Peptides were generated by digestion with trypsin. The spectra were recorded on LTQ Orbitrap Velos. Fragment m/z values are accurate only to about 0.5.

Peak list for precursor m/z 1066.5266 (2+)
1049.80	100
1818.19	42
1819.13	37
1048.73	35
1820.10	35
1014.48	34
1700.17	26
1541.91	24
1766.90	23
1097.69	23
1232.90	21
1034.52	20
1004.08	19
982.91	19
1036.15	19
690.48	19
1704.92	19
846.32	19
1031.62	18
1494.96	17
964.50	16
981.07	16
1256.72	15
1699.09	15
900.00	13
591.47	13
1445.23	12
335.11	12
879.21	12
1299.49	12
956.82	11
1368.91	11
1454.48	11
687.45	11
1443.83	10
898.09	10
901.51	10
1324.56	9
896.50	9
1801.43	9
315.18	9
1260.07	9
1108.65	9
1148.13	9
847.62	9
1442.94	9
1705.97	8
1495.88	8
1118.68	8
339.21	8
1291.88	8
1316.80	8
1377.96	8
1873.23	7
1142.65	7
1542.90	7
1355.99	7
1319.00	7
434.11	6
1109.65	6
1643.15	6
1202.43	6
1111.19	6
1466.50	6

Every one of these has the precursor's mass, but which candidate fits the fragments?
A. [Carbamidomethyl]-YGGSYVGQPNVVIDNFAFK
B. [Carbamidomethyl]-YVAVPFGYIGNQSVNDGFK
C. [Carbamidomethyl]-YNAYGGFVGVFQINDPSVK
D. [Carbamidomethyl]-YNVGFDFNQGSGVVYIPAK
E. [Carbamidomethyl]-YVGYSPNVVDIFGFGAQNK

Option D.

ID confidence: very likely, 90%
Matched peaks:
1818.19	b16+
1819.13	b16+ iso1
1014.48	b8+
1541.91	b14+
1232.90	y12+
690.48	y6+
1704.92	b15+
1494.96	y14+
1699.09	y16+
591.47	y5+
335.11	b2+
956.82	y18++
315.18	y3+
1442.94	b13+
1705.97	b15+ iso1
1495.88	y14+ iso1
1118.68	y11+
1142.65	b9+
1542.90	b14+ iso1